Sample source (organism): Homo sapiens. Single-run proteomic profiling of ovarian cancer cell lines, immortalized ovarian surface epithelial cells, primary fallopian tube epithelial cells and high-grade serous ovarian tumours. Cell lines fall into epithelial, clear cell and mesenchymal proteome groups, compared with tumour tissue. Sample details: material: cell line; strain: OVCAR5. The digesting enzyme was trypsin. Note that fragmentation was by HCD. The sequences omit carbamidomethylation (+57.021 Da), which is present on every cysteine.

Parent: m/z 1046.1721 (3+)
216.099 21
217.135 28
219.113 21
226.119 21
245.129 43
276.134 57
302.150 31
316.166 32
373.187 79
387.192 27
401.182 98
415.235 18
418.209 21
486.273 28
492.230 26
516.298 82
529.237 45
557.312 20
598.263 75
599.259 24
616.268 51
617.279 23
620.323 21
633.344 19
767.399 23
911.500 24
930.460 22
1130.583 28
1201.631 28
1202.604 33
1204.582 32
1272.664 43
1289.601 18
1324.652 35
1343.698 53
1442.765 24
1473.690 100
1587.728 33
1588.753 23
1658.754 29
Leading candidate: [-17.0265]-QAAFQSLGPFISTFANPSSSGQYFKEESK
Probability correct: 0.90
Calculated mass: 3135.4825 Da
Share of listed intensity explained: 62%
From protein: Serine/threonine-protein phosphatase 4 regulatory subunit 1 (PPP4R1, Q8TF05)
Location: 309-337
Neutral mass: 3135.494 Da
Residues whose order the peaks leave open: Q1-F4, G8-F14, P17-S18, S19-Q22, E26-K29
Identified fragments:
216.099,int. QS
217.135,int. PF-CO
219.113,int. AF
226.119,a3
245.129,int. PF
276.134,int. FQ
302.150,y5-NH3^2
373.187,a4
401.182,b4
415.235,int. LGPF
418.209,int. AAFQ
492.230,y4
529.237,b5
598.263,b6-H2O
616.268,b6
620.323,y5
767.399,y6
930.460,y7
1204.582,y22^2
1289.601,y11
1473.690,y13
1587.728,y14
1658.754,y15